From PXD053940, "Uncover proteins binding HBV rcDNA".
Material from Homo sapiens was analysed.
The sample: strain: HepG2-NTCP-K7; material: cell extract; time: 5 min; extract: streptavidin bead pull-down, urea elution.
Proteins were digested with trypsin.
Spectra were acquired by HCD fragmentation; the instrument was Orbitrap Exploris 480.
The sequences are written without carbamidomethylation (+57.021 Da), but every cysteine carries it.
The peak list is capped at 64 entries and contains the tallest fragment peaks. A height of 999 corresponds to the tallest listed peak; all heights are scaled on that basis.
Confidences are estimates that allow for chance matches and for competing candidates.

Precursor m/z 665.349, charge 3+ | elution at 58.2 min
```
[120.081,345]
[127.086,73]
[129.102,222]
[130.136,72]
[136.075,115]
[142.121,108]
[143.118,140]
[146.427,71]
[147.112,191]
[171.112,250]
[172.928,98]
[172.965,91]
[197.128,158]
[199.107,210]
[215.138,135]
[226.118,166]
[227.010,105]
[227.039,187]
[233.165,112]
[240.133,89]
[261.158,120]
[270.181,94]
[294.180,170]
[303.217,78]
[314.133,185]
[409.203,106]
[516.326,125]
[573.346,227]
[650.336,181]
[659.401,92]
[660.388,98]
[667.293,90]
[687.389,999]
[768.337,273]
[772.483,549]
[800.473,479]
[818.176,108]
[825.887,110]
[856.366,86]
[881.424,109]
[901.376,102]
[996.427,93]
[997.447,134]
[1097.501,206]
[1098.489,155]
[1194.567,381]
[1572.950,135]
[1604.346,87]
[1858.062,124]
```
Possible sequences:
  RLFVGNLPTDITEEDFK 99%
Modifications: none
Chemical formula: C90H140N22O29
Bond coverage: 11 of 16
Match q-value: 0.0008
From protein: Paraspeckle component 1 (PSPC1, Q8WXF1)
Neutral mass: 1993.025 Da
Assignments:
ion	m/z
y1+	147.112
y2+	294.180
y3+	409.203
y5+	667.293
y6+	768.337
y7+	881.424
y9+	1097.501
y10+	1194.567
b4+	516.326
b5+	573.346
b6+	687.389
b7+	800.473
y1-H2O+	129.102
b2-NH3++	127.086
a7+	772.483
PT-CO internal	171.112
IT-H2O internal	197.128
PT internal	199.107
IT internal	215.138
LF-CO internal	233.165
LF internal	261.158
PTD internal	314.133
imm. F	120.081